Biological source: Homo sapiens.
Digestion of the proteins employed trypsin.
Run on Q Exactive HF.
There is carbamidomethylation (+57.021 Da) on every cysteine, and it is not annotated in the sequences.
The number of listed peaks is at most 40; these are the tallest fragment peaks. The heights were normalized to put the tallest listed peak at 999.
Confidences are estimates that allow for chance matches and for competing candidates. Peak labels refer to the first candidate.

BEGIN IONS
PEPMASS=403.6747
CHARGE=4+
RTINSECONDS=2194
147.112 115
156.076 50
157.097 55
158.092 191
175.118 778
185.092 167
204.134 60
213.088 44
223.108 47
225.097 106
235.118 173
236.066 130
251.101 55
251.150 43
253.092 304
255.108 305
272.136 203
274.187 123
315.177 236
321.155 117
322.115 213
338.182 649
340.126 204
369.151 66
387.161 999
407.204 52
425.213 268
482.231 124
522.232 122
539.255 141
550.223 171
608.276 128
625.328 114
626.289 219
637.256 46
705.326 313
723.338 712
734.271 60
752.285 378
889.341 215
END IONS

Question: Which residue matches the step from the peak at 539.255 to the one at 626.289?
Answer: The gap amounts to 87.034; the matching residue is serine (S) at residue mass 87.032.

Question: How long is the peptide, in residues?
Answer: Length: 14 residues.

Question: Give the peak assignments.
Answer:
internal PS-CO	157.097
y1-NH3	158.092
y1	175.118
internal PS	185.092
internal YS-CO	223.108
internal DH-CO	225.097
internal HP	235.118
internal YS	251.101
internal DH	253.092
b2-NH3	255.108
b2	272.136
y2-NH3	321.155
internal SDH-H2O	322.115
y2	338.182
internal SDH	340.126
b3-H2O	369.151
b3	387.161
y3-H2O	407.204
y3	425.213
y4	482.231
y5-NH3	522.232
y5	539.255
b4	550.223
y6-H2O	608.276
y6	626.289
b5	637.256
y7-H2O	705.326
y7	723.338
b6-H2O	734.271
b6	752.285
b7	889.341

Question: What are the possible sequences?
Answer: DRDYSDHPSGGSYR
Match confidence: confident, 98%

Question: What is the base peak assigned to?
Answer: m/z 387.161 is b3: the first 3 residues (DRD), charge 1+.

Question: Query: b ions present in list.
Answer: b2, b3, b4, b5, b6 and b7.